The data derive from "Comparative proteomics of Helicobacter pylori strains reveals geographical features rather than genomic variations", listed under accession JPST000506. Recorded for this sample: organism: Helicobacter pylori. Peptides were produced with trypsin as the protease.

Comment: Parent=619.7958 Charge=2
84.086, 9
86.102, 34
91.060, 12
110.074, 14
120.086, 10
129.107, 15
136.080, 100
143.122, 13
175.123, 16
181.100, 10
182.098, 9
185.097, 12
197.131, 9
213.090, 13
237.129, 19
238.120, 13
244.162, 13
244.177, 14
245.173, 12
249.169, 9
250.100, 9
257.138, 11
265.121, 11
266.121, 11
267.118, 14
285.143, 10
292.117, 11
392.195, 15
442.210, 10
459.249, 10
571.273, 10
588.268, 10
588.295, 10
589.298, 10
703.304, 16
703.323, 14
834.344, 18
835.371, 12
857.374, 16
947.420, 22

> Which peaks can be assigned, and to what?
| m/z | ion |
|---|---|
| 947.420 | y(7) |
| 834.344 | y(6) |
| 175.123 | y(1) |
| 110.074 | immonium H |
| 703.323 | y(5) |
| 442.210 | y(3)-NH3 |
| 571.273 | y(4)-NH3 |
| 459.249 | y(3) |
| 588.295 | y(4) |

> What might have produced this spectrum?
GAYLMDEHFR (prob. 90%)